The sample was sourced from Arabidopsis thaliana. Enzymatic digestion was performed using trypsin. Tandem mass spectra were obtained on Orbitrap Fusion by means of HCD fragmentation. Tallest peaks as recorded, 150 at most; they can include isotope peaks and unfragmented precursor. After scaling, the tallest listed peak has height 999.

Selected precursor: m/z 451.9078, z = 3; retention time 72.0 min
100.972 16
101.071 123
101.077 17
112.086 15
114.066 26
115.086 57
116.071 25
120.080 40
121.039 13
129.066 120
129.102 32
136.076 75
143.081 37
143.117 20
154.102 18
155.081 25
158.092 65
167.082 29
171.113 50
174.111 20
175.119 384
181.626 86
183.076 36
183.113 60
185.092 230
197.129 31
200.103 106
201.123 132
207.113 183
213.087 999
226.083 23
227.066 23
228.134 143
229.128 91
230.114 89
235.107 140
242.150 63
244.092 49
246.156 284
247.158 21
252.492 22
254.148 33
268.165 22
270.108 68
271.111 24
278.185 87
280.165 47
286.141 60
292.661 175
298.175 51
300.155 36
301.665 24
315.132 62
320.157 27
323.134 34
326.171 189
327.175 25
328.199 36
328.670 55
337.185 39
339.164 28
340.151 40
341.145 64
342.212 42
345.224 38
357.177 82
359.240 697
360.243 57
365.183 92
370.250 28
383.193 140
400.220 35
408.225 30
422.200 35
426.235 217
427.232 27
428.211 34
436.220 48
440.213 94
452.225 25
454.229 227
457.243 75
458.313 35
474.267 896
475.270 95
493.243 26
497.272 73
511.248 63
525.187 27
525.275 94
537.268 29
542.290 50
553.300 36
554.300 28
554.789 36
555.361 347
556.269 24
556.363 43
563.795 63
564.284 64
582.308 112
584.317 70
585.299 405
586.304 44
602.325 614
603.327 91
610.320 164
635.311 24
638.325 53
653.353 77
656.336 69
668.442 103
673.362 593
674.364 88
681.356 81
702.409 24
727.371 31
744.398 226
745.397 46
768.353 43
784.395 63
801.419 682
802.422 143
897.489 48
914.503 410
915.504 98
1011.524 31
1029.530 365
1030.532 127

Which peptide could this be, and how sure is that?
AGVPDLGAAQDLAR
Certainty: 0.99

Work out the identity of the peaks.
101.071 = a2, 112.086 = R-NH3 immonium, 115.086 = int(AA-CO), 129.066 = b2, 143.081 = int(AA), 143.117 = int(LG-CO), 158.092 = y1-NH3, 171.113 = int(LG), 175.119 = y1, 185.092 = int(PD-CO), 197.129 = int(VP), 200.103 = int(AQ), 213.087 = int(PD), 228.134 = b3, 229.128 = y2-NH3, 242.150 = int(LGA), 244.092 = int(QD), 246.156 = y2, 247.158 = y2 iso1, 254.148 = int(GVP), 286.141 = int(DLG), 292.661 = y5-H2O^2, 300.155 = int(DLA), 301.665 = y5^2, 315.132 = int(AQD), 326.171 = int(PDL), 327.175 = int(PDL) iso1, 328.670 = y6-NH3^2, 337.185 = y6^2, 342.212 = y3-NH3, 357.177 = int(QDL), 359.240 = y3, 360.243 = y3 iso1, 383.193 = int(PDLG), 422.200 = b5-H2O, 428.211 = int(AQDL), 440.213 = b5, 454.229 = int(PDLGA), 457.243 = y4-NH3, 474.267 = y4, 475.270 = y4 iso1, 553.300 = b6, 554.789 = y11-H2O^2, 563.795 = y11^2, 584.317 = y5-H2O, 585.299 = y5-NH3, 586.304 = y5-NH3 iso1, 602.325 = y5, 603.327 = y5 iso1, 610.320 = b7, 656.336 = y6-NH3, 673.362 = y6, 674.364 = y6 iso1, 681.356 = b8, 727.371 = y7-NH3, 744.398 = y7, 745.397 = y7 iso1, 784.395 = y8-NH3, 801.419 = y8, 802.422 = y8 iso1, 914.503 = y9, 915.504 = y9 iso1, 1011.524 = y10-H2O, 1029.530 = y10, 1030.532 = y10 iso1

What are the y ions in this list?
y1, y2, y3, y4, y5, y6, y7, y8, y9, y10 and y11.

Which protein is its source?
Protein PLASTID TRANSCRIPTIONALLY ACTIVE 16, chloroplastic (PTAC16, Q9STF2), residues 120 to 133; number of other genes with the same peptide: 1.

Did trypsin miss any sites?
There are none.

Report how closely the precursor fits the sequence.
From the calculated m/z, 451.9089, an error of -2.4 ppm follows.